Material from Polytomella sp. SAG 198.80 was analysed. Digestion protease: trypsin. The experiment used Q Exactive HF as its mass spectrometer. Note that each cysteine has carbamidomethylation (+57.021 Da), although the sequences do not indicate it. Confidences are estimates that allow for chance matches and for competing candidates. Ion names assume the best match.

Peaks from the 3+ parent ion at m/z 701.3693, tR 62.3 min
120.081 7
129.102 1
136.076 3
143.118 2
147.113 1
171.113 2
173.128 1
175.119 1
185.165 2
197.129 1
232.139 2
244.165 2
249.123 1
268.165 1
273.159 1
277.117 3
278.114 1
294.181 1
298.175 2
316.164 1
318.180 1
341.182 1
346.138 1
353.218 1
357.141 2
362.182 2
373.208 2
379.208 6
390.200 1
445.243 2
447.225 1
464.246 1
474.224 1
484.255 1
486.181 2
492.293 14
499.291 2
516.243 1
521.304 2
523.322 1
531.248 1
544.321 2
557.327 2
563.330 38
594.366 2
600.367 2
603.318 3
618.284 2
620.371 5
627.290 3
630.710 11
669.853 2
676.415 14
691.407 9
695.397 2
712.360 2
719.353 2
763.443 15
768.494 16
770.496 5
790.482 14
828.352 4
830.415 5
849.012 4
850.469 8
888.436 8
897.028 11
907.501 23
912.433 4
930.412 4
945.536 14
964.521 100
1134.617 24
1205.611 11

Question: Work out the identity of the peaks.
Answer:
175.119,y1 +R
232.139,y2 +G
379.208,y3 +F
492.293,y4 +L
563.330,y5 +A
676.415,y6 +I
763.443,y7 +S
850.469,y8 +S
907.501,y9 +G
964.521,y10 +G
1134.617,y12 +GL
171.113,b2 +GL
318.180,b3 +F
447.225,b4 +E
362.182,y3-NH3
445.243,y9-H2O(2+)
516.243,b5-H2O
143.118,a2
249.123,int FE-CO
277.117,int FE
278.114,int GYG
390.200,int LFE
120.081,F immonium
136.076,Y immonium

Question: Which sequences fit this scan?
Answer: GLFESITGYGLGGSSIALFGR
Conf.: almost certain, 99%
Runners-up: n/a

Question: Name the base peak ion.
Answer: m/z 964.521 represents y10, namely the last 10 residues (GGSSIALFGR), charge 1+.

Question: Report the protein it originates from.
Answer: H(+)-exporting diphosphatase (PPAR00522_LOCUS9440, A0A6U0VPJ2, Polytomella parva), residues 223 to 243.

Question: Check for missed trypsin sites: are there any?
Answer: No missed cleavages.